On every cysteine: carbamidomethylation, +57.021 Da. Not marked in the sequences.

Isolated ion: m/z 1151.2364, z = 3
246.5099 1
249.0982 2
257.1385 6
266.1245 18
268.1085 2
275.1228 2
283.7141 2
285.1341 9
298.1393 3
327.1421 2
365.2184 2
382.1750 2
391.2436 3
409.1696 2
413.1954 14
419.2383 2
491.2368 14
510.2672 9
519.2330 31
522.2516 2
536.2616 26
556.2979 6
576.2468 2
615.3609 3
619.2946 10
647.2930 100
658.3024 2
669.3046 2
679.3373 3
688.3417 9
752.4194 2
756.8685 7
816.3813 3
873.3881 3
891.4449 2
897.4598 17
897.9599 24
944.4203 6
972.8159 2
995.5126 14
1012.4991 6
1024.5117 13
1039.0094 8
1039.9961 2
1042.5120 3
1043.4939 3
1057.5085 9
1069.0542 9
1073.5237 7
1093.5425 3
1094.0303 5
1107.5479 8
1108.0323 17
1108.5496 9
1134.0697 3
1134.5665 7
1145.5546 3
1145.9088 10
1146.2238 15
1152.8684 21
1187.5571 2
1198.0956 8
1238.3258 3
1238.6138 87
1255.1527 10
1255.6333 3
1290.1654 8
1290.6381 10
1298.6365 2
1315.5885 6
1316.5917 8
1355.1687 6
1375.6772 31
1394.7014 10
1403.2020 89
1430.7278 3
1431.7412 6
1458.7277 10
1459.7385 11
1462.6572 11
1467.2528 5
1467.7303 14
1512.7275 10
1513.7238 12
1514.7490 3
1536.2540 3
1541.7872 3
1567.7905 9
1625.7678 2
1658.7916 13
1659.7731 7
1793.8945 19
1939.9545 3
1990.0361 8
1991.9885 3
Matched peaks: 510.2672 -> y(4); 1042.5120 -> y(8); 1238.6138 -> y(10); 1375.6772 -> y(11); 688.3417 -> y(11)++; 1512.7275 -> y(12); 756.8685 -> y(12)++; 1793.8945 -> y(15); 897.4598 -> y(15)++; 1990.0361 -> y(17); 995.5126 -> y(17)++; 1069.0542 -> y(18)++; 1198.0956 -> y(20)++; 1290.1654 -> y(22)++; 1403.2020 -> y(24)++; 1467.2528 -> y(25)++; 382.1750 -> b(3); 519.2330 -> b(4); 647.2930 -> b(5); 873.3881 -> b(7); 944.4203 -> b(8); 1057.5085 -> b(9); 1315.5885 -> b(11); 658.3024 -> b(11)++; 1462.6572 -> b(12); 1658.7916 -> b(14); 1939.9545 -> b(17); 1039.0094 -> b(18)++; 1107.5479 -> b(19)++; 679.3373 -> y(11)-H2O++; 1394.7014 -> y(24)-NH3++; 1458.7277 -> y(25)-NH3++; 491.2368 -> a(4); 619.2946 -> a(5); 1145.5546 -> precursor-NH3+++; 257.1385 -> internal-FH-CO; 266.1245 -> internal-HQ; 275.1228 -> internal-HH; 285.1341 -> internal-FH; 298.1393 -> internal-PEA; 365.2184 -> internal-PVPA; 413.1954 -> internal-FHQ; 419.2383 -> internal-PALH; 556.2979 -> internal-PALHH; 615.3609 -> internal-PVPALH; 669.3046 -> internal-PEAIEE; 897.9599 -> y(15)++ M+1; 1316.5917 -> b(11) M+1; 1513.7238 -> y(12) M+1
ID: AYFHQPEAIEEFPVPALHHPVFQQESFTR
Certainty: secure, 99%
Modified residues: none; Theoretical neutral mass: 3450.6786 Da; Precursor error: +2.6 ppm; Share of listed intensity explained: 72%; Bonds covered: 14 of 28; Source protein: Methylated-DNA--protein-cysteine methyltransferase (MGMT, P16455); Location: 68-96; Protein's organism: Homo sapiens; Order not shown by the fragments: A1-F3, P6-E7, P13-V14, P15-L17, P20-V21, F22-E25, S26-R29

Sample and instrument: Organism of origin: Homo sapiens. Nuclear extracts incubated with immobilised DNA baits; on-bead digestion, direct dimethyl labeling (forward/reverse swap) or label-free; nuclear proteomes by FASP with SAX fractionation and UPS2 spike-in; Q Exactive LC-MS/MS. Conditions of this sample: material: peripheral blood mononuclear cell nuclear extract; treatment: none (nuclear proteome); extract: nuclear extract, FASP digest; method: label-free, SAX fractionation; fraction: SAX pH 4. Which fragmentation method? HCD.